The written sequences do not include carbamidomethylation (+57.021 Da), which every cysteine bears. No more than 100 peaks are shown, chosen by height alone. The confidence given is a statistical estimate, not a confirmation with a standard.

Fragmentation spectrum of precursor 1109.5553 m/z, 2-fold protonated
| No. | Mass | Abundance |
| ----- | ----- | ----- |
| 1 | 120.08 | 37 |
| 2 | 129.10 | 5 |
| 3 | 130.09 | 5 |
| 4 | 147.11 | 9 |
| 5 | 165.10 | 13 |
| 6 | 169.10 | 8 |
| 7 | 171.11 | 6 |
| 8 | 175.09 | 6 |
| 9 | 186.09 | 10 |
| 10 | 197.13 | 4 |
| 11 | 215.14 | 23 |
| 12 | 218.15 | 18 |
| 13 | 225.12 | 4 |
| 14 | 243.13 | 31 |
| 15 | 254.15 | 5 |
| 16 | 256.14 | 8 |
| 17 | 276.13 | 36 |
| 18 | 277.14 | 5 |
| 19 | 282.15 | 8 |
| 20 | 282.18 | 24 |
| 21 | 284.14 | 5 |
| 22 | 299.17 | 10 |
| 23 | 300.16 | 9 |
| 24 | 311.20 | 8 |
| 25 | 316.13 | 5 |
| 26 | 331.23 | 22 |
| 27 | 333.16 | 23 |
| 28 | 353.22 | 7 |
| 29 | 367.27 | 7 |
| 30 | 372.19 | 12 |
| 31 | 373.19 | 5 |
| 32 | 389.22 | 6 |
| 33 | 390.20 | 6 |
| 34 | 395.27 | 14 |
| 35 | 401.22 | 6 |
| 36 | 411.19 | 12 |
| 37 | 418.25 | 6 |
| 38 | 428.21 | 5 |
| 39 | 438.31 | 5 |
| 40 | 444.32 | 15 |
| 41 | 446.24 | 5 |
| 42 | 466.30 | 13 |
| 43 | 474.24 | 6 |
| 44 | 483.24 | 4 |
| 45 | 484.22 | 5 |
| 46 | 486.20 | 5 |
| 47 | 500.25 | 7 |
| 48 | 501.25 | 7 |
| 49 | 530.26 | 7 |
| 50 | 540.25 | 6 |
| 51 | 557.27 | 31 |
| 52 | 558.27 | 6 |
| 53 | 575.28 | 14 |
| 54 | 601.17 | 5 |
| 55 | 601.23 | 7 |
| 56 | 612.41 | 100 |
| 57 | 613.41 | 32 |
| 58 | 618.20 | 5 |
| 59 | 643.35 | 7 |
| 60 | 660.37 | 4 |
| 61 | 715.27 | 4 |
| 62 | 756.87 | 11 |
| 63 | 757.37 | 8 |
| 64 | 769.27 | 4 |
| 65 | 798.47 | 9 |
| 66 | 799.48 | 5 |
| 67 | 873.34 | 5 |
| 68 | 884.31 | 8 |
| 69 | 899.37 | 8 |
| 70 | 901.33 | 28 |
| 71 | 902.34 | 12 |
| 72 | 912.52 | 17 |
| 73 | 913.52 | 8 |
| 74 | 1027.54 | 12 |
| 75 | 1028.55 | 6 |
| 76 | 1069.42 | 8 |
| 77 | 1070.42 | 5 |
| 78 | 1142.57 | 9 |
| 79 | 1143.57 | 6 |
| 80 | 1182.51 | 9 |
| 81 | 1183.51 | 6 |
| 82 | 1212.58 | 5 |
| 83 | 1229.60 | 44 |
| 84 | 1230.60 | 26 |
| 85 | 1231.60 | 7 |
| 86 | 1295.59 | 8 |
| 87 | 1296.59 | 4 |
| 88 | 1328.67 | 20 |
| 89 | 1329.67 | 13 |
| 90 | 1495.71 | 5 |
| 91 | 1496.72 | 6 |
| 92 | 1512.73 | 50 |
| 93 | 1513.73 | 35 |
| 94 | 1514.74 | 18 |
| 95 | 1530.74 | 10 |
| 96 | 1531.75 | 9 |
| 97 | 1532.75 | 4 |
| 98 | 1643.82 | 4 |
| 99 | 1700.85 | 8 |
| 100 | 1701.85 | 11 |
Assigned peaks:
imm F	120.08
y1-H2O	129.10
y1-NH3	130.09
y1	147.11
PA internal	169.10
GL internal	171.11
QG internal	186.09
a2	215.14
y2	218.15
b2-H2O	225.12
b2	243.13
FQ internal	276.13
FQ internal+i	277.14
PAL internal	282.18
QGL internal	299.17
y3	331.23
FQG internal	333.16
b3-H2O	372.19
GLW[Oxidation] internal	373.19
LFQ internal	389.22
b3	390.20
PALL internal	395.27
y4	444.32
LFQG internal	446.24
PALLA internal	466.30
b4-H2O	500.25
QGLW[Oxidation] internal	501.25
b5-H2O	557.27
b5-H2O+i	558.27
b5	575.28
y6	612.41
y6+i	613.41
y14-H2O(2+)	756.87
y14-H2O(2+)+i	757.37
y8	798.47
y8+i	799.48
y9	912.52
y9+i	913.52
y10	1027.54
y10+i	1028.55
y11	1142.57
y11+i	1143.57
y12-NH3	1212.58
y12	1229.60
y12+i	1230.60
y12+2i	1231.60
y13	1328.67
y13+i	1329.67
y14-H2O	1512.73
y14-H2O+i	1513.73
y14-H2O+2i	1514.74
y14	1530.74
y14+i	1531.75
y14+2i	1532.75
y15	1643.82
y16	1700.85
y16+i	1701.85
Candidates:
1. ELFQGLW[Oxidation]VSDDNGEPALLAK [0.90]
Mods: oxidation on W7; Elemental formula: C100H152N24O33; Calculated monoisotopic mass: 2217.0954 Da; Error: +0.3 ppm; Explained intensity: 75%; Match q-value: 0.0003; Order taken from the database: E1-L2, G13-E14, P15-A16

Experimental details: Organism of origin: Prevotella intermedia ATCC 25611 = DSM 20706. Prevotella intermedia was fractionated into membrane, soluble, detergent-extracted inner membrane and outer membrane vesicle samples to characterise its O-glycoproteome. Some membrane and vesicle samples were partially deglycosylated with trifluoromethanesulfonic acid. Proteins were separated by SDS-PAGE into 12 gel segments, digested and analysed by LC-MS/MS. Recorded for this sample: strain: ATCC 25611. The proteins had been digested by trypsin. Acquired on Orbitrap Fusion Lumos.